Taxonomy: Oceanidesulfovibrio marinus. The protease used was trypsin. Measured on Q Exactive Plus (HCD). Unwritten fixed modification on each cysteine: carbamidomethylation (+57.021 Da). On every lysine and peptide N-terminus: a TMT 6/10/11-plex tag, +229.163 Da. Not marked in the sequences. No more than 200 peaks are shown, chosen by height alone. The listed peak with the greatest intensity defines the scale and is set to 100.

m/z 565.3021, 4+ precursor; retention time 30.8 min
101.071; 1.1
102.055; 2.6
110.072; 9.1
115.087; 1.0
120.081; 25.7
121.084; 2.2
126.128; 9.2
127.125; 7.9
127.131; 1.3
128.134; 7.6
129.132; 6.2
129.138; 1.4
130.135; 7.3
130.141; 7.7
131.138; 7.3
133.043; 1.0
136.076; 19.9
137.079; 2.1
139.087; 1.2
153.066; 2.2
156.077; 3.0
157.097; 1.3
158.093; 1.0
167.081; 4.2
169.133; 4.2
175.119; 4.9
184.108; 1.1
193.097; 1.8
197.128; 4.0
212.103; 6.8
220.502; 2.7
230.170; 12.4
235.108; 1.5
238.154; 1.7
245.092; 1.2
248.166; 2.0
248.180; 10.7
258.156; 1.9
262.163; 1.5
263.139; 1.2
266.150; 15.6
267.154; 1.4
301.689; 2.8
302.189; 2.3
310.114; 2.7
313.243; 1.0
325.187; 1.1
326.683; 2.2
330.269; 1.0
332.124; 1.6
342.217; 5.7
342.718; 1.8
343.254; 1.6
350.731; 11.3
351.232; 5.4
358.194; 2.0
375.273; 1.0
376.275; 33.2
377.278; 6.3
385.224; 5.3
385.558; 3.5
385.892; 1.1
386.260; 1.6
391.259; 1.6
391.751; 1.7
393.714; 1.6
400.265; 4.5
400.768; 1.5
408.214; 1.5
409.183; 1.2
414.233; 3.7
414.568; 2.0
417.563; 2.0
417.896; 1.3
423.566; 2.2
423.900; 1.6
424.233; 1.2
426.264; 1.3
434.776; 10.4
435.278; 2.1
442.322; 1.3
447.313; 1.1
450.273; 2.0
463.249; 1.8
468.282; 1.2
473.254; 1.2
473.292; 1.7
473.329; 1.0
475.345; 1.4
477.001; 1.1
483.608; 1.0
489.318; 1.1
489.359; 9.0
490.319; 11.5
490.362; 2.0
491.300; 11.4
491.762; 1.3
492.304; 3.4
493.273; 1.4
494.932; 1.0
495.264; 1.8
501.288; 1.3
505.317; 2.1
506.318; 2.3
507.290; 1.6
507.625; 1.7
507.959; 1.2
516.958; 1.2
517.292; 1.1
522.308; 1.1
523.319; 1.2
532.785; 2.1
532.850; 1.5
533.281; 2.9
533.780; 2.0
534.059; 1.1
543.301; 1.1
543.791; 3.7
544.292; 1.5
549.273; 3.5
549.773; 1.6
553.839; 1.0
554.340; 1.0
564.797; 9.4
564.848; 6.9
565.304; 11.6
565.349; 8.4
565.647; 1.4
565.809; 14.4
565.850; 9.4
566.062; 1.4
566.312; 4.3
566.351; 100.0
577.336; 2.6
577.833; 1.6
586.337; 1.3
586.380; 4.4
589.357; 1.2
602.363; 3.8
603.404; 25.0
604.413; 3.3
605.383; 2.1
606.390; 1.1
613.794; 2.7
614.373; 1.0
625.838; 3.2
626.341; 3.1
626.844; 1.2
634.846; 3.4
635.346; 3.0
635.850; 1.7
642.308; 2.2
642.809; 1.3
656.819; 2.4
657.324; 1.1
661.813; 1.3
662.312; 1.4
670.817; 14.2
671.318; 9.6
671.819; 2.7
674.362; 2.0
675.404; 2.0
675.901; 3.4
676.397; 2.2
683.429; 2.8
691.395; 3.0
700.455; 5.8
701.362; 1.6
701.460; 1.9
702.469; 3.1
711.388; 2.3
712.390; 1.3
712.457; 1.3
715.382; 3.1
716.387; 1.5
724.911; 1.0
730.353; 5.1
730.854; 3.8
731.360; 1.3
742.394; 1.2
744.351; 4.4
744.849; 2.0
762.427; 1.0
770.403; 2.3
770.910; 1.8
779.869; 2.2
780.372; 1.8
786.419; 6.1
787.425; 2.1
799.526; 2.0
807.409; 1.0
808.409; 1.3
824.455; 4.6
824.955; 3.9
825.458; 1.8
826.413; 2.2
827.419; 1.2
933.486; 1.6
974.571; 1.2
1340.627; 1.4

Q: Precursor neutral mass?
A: From (m/z − 1.00728) × 4 we get 2257.179 Da.

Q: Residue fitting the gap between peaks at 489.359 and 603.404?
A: Gap of 114.045 observed, consistent with residue mass 114.043 for asparagine (N).

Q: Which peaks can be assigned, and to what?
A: 102.055 immonium E, 110.072 immonium H, 120.081 immonium F, 121.084 immonium F 13C, 126.128 reporter ion, 127.125 reporter ion, 127.131 reporter ion, 128.134 reporter ion, 129.132 reporter ion, 129.138 reporter ion, 130.135 reporter ion, 130.141 reporter ion, 131.138 reporter ion, 230.170 tag ion, 325.187 internal PNL, 342.217 y4-NH3²⁺, 342.718 y4-NH3²⁺ 13C, 350.731 y4²⁺, 351.232 y4²⁺ 13C, 376.275 y1, 377.278 y1 13C, 463.249 b7²⁺, 489.359 y2, 490.362 y2 13C, 491.762 b8²⁺, 549.273 b9²⁺, 549.773 b9²⁺ 13C, 565.304 prec⁴⁺, 586.380 y3-NH3, 603.404 y3, 604.413 y3 13C, 613.794 b10²⁺, 642.308 b11²⁺, 642.809 b11²⁺ 13C, 661.813 b12-H2O²⁺, 662.312 b12-H2O²⁺ 13C, 670.817 b12²⁺, 671.318 b12²⁺ 13C, 671.819 b12²⁺ 13C2, 683.429 y4-NH3, 700.455 y4, 701.460 y4 13C, 744.351 b13²⁺, 744.849 b13²⁺ 13C, 779.869 b14²⁺, 780.372 b14²⁺ 13C, 808.409 b6-H2O, 1340.627 b12

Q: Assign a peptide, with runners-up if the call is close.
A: DGHVTSVGDEGGFAPNLK
Est. probability: 0.99

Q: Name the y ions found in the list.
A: y1, y2, y3 and y4.

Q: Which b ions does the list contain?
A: b7, b8, b9, b10, b11, b12, b13 and b14.

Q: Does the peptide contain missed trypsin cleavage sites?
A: No site was missed.

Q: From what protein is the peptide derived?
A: Enolase (eno, A0A6P1ZJP1), residues 196 to 213.